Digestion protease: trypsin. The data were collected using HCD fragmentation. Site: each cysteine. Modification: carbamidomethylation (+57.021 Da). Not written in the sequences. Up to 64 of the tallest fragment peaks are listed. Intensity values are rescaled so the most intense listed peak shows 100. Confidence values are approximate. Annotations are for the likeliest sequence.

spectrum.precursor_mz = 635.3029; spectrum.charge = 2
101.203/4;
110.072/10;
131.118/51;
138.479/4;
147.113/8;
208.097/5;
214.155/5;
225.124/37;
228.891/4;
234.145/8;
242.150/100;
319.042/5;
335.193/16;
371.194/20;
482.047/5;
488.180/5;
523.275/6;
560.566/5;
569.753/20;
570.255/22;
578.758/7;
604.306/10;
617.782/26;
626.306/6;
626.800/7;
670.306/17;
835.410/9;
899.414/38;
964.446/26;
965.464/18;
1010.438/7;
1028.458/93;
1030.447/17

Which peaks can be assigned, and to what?
y1 at 147.11, y2 at 234.15, y3 at 335.19, y5 at 523.28, y6 at 670.31, y8 at 899.41, y9 at 1028.46, y10^2 at 578.76, b2 at 242.15, b3 at 371.19, y9-H2O at 1010.44, y10-H2O^2 at 569.75, y10-NH3^2 at 570.26, b2-NH3 at 225.12, a2 at 214.16, parent-H2O^2 at 626.31

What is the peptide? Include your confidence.
- LQETQM[Oxidation]STTSK | 0.99

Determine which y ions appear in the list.
y1, y2, y3, y5, y6, y8, y9 and y10.

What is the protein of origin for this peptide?
Homeobox protein cut-like 1 (CUX1, P39880), residues 179 to 189.

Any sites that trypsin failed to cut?
Zero missed sites.

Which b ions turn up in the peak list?
b2 and b3.